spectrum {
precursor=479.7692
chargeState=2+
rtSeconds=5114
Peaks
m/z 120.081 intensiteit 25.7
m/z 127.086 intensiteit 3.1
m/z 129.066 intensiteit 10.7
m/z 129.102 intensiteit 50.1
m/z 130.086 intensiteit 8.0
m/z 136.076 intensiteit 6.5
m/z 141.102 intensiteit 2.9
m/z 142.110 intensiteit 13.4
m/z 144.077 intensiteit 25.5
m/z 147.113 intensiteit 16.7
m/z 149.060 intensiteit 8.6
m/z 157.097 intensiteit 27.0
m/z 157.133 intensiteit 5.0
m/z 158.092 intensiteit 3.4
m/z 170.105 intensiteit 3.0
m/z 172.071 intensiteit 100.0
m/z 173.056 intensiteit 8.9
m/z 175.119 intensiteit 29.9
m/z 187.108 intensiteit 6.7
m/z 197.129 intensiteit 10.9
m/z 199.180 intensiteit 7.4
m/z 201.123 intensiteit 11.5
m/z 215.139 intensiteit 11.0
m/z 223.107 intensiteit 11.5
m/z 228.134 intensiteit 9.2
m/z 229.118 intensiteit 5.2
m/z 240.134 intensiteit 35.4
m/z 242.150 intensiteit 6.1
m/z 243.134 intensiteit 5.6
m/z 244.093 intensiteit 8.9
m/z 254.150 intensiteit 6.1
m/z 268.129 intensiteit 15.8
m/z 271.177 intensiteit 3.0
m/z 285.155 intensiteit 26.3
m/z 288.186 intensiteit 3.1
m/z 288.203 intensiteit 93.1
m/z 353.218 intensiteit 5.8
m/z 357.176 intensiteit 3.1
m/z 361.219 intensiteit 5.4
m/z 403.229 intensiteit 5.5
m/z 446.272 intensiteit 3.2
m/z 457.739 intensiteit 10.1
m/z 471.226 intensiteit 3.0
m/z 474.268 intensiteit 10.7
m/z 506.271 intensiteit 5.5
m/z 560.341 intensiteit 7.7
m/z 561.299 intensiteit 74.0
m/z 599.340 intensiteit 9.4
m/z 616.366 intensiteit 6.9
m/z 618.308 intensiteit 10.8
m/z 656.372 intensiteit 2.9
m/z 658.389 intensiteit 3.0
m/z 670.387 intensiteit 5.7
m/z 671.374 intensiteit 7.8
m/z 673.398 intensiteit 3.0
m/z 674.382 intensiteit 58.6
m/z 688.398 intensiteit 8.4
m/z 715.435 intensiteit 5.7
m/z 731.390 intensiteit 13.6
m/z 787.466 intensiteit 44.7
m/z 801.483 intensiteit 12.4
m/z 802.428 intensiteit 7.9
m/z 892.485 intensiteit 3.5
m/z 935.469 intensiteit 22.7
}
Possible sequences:
  (+43.01)-QILSADLR - 85%
PTMs: carbamylation on the N-terminus
Formula: C40H71N13O14
Matched intensity: 52%
Bonds covered: 7 of 7
Precursor neutral mass: 957.524 Da
Residues whose order the peaks leave open: none
Annotation:
b_1: 172.071
y_2: 288.203
y_5: 561.299
y_6: 674.382
y_7: 787.466
y_1: 175.119
b_2: 285.155
a_1: 144.077
b_2-NH3: 268.129
internal-LS: 201.123
y_4: 474.268
y_3: 403.229
internal-DL: 229.118
y_1-NH3: 158.092
y_2-NH3: 271.177
y_6-H2O: 656.372

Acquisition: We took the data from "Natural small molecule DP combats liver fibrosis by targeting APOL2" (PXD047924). Source species: Homo sapiens. The sample: strain: LX-2; material: hepatic stellate cells (live-cell labeling); comparison: 10 µM DP-PT probe versus no-probe control. The protein sample was treated with trypsin for digestion. Fragmentation by HCD; spectra measured on Q Exactive.